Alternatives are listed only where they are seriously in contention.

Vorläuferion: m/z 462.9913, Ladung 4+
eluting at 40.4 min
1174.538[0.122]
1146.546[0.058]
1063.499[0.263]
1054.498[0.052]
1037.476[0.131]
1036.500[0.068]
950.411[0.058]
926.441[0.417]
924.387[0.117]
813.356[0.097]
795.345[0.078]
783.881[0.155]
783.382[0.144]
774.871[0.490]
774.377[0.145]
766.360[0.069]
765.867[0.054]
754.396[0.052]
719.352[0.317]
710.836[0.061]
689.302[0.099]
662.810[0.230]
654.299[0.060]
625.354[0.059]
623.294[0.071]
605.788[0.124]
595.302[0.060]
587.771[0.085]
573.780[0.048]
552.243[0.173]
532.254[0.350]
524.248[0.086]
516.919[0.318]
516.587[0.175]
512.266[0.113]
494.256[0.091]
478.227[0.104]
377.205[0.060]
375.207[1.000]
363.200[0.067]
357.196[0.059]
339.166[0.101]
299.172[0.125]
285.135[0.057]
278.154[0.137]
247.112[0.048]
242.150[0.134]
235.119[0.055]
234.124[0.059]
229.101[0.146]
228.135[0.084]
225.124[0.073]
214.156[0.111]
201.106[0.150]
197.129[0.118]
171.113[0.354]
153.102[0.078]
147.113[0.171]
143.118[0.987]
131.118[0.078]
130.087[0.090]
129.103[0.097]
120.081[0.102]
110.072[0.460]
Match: IGLQINFHGDELHPMK - 0.99
Theoretical neutral mass: 1847.9352 Da
Share of listed intensity explained: 73%
Source protein: Probable imidazolonepropionase (AMDHD1, Q96NU7)
Protein's organism: Homo sapiens
Measured neutral mass: 1847.936 Da
Stretches of unproven order: I1-G2, G9-D10
Annotation: y1 (147.11), y2 (278.15), y3 (375.21), y4 (512.27), y5 (625.35), y6 (754.40), y8 (926.44), y9 (1063.50), y9++ (532.25), y10++ (605.79), y11++ (662.81), y12++ (719.35), y13++ (783.38), b2 (171.11), y1-H2O (129.10), y1-NH3 (130.09), y3-H2O (357.20), y4-H2O (494.26), y11-NH3++ (654.30), y12-NH3++ (710.84), y13-H2O++ (774.38), y13-NH3++ (774.87), b2-H2O (153.10), a2 (143.12), PM-CO internal (201.11), LQ-CO internal (214.16), IN internal (228.14), PM internal (229.10), HP internal (235.12), LQ internal (242.15), FH internal (285.14), GLQ internal (299.17), immonium H (110.07), immonium F (120.08), y13++ isotope (783.88)

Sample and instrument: Sampled organism(s): Homo sapiens. The data were collected using HCD fragmentation.